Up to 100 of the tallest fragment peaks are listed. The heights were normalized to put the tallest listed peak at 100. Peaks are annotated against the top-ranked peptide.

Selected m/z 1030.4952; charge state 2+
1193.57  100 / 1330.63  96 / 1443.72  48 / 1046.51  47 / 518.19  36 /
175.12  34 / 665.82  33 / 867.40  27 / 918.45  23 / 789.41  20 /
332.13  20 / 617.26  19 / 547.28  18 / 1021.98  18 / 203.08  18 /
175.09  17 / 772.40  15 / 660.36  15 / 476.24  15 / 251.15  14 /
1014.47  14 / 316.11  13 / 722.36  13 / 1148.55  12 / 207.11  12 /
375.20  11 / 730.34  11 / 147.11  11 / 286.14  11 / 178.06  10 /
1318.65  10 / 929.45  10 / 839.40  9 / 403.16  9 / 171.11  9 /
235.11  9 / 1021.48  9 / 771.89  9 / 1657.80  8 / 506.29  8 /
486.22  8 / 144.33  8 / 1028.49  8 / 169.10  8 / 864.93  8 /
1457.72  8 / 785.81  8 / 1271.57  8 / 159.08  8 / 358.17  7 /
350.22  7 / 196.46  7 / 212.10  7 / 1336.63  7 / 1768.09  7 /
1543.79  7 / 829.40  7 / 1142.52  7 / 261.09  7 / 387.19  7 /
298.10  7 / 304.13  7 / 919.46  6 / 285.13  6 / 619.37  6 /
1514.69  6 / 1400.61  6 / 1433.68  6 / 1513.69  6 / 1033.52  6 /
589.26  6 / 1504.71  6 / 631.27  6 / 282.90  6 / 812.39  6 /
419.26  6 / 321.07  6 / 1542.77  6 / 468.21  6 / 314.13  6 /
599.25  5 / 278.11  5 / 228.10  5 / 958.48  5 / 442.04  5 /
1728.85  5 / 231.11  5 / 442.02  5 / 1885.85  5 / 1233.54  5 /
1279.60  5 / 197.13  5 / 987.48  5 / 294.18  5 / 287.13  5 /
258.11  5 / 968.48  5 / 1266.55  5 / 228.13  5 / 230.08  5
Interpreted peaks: 1193.57 -> y10, 1330.63 -> y11, 1443.72 -> y12, 1046.51 -> y9, 518.19 -> b5, 175.12 -> y1, 665.82 -> y11++, 867.40 -> b8, 918.45 -> y8, 789.41 -> y7, 332.13 -> b3, 617.26 -> b6, 547.28 -> y5, 1021.98 -> precursor-NH3++, 203.08 -> b2, 175.09 -> a2, 772.40 -> y13++ 13C, 660.36 -> y6, 476.24 -> y4, 251.15 -> internal LH, 1014.47 -> b9, 316.11 -> internal EAD, 722.36 -> y12++, 375.20 -> y3, 730.34 -> b7, 286.14 -> internal ADV, 929.45 -> y16++, 839.40 -> a8, 403.16 -> b4, 1021.48 -> precursor-H2O++, 771.89 -> y13++, 1657.80 -> y14, 1028.49 -> y9-H2O, 864.93 -> y15++, 1271.57 -> b11, 358.17 -> y3-NH3, 350.22 -> internal VLH, 1543.79 -> y13 13C, 829.40 -> y14++, 1142.52 -> b10, 261.09 -> internal ME, 298.10 -> internal EAD-H2O, 304.13 -> a3, 285.13 -> internal HF, 1514.69 -> b13 13C, 1400.61 -> b12, 1513.69 -> b13, 589.26 -> a6, 1542.77 -> y13, 599.25 -> b6-H2O, 1728.85 -> y15, 1885.85 -> b17, 287.13 -> y2-NH3, 258.11 -> internal QE
Rank 1: AMEADVLHFQEELATAER (confidence 0.99)
Theoretical neutral mass: 2058.9681 Da; Precursor error: +3.8 ppm; Matched intensity: 74%; Backbone bonds with an ion: 15 of 17; From protein: Myosin-9 (MYH9, A0A671YDP7); Species: Sparus aurata; Neutral mass: 2058.976 Da

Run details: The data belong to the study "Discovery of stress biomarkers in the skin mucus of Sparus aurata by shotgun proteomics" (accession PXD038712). This one is from Sparus aurata. Sample details: material: skin mucus; treatment: hypoxia. Digestion was done with trypsin. MS instrument: Q Exactive.